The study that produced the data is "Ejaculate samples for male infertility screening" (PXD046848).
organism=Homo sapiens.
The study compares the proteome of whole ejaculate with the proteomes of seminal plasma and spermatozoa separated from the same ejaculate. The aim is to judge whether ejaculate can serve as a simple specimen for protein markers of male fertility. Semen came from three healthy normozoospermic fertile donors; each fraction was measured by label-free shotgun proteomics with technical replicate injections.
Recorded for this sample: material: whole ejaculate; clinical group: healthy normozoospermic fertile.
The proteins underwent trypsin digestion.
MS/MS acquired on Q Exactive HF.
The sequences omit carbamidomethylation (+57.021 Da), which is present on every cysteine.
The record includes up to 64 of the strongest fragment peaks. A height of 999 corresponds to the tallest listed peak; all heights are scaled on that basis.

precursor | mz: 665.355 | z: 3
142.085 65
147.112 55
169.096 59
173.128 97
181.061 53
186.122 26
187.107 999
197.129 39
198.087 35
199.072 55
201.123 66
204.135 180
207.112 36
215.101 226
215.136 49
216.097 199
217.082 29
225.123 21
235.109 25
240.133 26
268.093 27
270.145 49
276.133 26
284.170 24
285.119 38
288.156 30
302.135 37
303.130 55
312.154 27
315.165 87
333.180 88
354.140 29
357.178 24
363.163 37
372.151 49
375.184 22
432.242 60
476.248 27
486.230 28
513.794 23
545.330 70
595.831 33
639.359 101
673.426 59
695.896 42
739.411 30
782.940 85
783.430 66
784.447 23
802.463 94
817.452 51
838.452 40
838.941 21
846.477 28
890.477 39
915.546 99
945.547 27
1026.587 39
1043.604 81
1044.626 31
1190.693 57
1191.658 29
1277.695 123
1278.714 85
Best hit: DVSQSSISFQIEKLVEGK
P(correct): 99%
Other candidates: n/a
Modified residues: none
Chemical formula: C87H144N22O31
Calculated mass: 1993.0368 Da
Backbone bonds with an ion: 16 of 17
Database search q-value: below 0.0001
Source protein: Semenogelin-2 (SEMG2, Q02383)
Position in protein: 488-505
Organism: Homo sapiens
Measured neutral mass: 1993.043 Da
Order not fixed by the main ion series: D1-V2
Matched peaks:
142.085 65 "?"
147.112 55 "y1"
169.096 59 "?"
173.128 97 "int. SI-CO"
181.061 53 "?"
186.122 26 "y2-H2O"
187.107 999 "a2"
197.129 39 "?"
198.087 35 "int. SQ-H2O"
199.072 55 "?"
201.123 66 "int. SI"
204.135 180 "y2"
207.112 36 "int. SF-CO"
215.101 226 "b2"
215.136 49 "?"
216.097 199 "int. SQ"
217.082 29 "?"
225.123 21 "?"
235.109 25 "int. SF"
240.133 26 "?"
268.093 27 "?"
270.145 49 "int. SSI-H2O"
276.133 26 "int. FQ"
284.170 24 "?"
285.119 38 "int. SQS-H2O"
288.156 30 "int. SSI"
302.135 37 "b3"
303.130 55 "int. SQS"
312.154 27 "?"
315.165 87 "y3-H2O"
333.180 88 "y3"
354.140 29 "?"
357.178 24 "?"
363.163 37 "int. SFQ"
372.151 49 "?"
375.184 22 "int. SSIS"
432.242 60 "y4"
476.248 27 "int. ISFQ"
486.230 28 "?"
513.794 23 "y9-NH3^2+"
545.330 70 "y5"
595.831 33 "y10^2+"
639.359 101 "y11^2+"
673.426 59 "y6"
695.896 42 "y12^2+"
739.411 30 "y13^2+"
782.940 85 "y14^2+"
783.430 66 "?"
784.447 23 "y7-H2O"
802.463 94 "y7"
817.452 51 "?"
838.452 40 "y15-NH3^2+"
838.941 21 "?"
846.477 28 "?"
890.477 39 "y16^2+"
915.546 99 "y8"
945.547 27 "?"
1026.587 39 "y9-NH3"
1043.604 81 "y9"
1044.626 31 "?"
1190.693 57 "y10"
1191.658 29 "?"
1277.695 123 "y11"
1278.714 85 "?"